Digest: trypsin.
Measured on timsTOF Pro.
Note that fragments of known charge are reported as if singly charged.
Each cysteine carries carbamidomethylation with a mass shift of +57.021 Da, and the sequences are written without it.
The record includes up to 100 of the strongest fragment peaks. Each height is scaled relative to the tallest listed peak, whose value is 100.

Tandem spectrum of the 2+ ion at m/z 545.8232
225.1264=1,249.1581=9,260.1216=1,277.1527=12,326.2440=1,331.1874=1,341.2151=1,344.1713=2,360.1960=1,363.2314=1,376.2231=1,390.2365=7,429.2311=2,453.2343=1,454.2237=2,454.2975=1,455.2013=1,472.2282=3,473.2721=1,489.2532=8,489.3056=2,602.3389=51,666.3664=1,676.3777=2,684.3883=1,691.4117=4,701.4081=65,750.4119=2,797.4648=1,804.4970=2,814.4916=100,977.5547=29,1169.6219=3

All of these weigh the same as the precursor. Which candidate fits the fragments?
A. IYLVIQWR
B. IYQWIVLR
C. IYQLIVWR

The answer is A.

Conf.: secure
Assignments: 249.1581 a2; 277.1527 b2; 326.2440 int. LVI; 341.2151 int. VIQ; 344.1713 y2-NH3; 376.2231 int. YLV; 390.2365 b3; 454.2975 int. LVIQ; 472.2282 y3-NH3; 489.2532 y3; 489.3056 b4; 602.3389 y4; 701.4081 y5; 797.4648 y6-NH3; 814.4916 y6; 977.5547 y7